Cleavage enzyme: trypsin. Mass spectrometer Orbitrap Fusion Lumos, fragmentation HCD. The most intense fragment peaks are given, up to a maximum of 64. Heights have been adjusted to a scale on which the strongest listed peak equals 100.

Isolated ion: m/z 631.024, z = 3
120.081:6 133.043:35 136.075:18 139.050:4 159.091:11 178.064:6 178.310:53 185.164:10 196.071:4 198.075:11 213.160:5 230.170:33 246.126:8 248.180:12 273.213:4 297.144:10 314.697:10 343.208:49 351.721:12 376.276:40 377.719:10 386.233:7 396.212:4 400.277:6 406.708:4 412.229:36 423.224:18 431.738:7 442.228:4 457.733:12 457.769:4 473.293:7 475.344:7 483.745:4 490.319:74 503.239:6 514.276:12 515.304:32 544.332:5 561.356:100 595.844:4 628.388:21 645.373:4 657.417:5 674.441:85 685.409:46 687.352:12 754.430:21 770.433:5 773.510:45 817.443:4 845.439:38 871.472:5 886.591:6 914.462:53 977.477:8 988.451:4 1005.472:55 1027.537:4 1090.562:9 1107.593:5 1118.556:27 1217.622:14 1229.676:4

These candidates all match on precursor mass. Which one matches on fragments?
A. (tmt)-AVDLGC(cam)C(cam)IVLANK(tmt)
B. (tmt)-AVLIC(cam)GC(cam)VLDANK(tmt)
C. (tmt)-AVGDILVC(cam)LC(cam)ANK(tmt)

Option A. Matched b and y ion counts: 14 for A, 4 for B and 5 for C.

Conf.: 99%
Fragment annotation: y3 561.36; y4 674.44; y2 490.32; b7 1005.47; b5 685.41; y5 773.51; y1 376.28; b6 845.44; immonium C(cam) 133.04; intact tag 230.17; b3 515.30; b8 1118.56; b4 628.39; b9 1217.62; internal IV-CO 185.16; a8 1090.56; a7 977.48; y2-NH3 473.29; y6 886.59; b2 400.28; internal IV 213.16; y4-NH3 657.42; y3-NH3 544.33; a6 817.44; a1 273.21